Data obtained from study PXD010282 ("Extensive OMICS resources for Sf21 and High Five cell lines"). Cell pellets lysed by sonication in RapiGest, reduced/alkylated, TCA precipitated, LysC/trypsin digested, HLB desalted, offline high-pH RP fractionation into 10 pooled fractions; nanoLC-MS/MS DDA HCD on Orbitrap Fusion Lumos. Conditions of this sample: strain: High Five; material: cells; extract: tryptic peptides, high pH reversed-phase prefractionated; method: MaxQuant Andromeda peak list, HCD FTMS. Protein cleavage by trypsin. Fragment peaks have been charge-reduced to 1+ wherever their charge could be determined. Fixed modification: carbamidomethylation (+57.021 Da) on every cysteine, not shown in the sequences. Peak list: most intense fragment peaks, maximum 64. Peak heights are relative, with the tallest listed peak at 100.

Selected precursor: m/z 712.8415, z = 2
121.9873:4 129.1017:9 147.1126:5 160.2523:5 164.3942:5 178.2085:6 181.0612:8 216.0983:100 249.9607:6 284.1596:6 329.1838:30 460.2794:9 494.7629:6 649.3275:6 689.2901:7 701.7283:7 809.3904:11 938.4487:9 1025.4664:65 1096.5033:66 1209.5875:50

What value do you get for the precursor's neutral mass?
The expression (m/z − 1.00728) × 2 evaluates to 1423.668 Da.

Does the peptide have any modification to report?
Negative.

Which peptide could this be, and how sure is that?
SQLASEMMSAELK, probability 0.99

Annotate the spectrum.
y1-H2O	129.1017
y1	147.1126
b2	216.0983
b3	329.1838
y4	460.2794
y7	809.3904
y9	1025.4664
y10	1096.5033
y11	1209.5875

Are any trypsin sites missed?
There are none.